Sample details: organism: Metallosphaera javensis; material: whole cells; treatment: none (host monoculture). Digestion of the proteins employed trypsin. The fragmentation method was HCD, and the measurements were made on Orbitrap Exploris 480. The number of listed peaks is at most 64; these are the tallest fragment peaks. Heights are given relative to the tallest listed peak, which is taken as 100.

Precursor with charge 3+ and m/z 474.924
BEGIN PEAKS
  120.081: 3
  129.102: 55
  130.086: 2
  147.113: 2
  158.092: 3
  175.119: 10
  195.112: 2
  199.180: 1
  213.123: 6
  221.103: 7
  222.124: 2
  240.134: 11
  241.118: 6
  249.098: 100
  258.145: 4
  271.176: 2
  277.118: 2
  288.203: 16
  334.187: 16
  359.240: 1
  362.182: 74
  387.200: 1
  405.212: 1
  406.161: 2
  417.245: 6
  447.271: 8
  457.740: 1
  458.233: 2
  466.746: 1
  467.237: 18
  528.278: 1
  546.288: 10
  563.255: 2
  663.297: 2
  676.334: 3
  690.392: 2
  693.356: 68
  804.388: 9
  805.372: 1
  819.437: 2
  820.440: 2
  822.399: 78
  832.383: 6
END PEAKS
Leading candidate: RYNEIKETIEK (0.90)
Modifications: none
Calculated mass: 1421.7514 Da
Explained intensity: 16%
Backbone bonds with an ion: 4 of 10
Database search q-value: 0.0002
Precursor neutral mass: 1421.750 Da
Annotated peaks: y1-H2O (129.102), y1-NH3 (130.086), y1 (147.113), y2-H2O (258.145), b7-H2O++ (458.233), b7++ (467.237), b4 (563.255), b5 (676.334)
Another precursor seems to contribute: KEFEELR, 2+, precursor 475.75. Ions: y1 (175.119), y2 (288.203), b3 (405.212), y3 (417.245), y4 (546.288), b5 (663.297), y5 (693.356), y6 (822.399)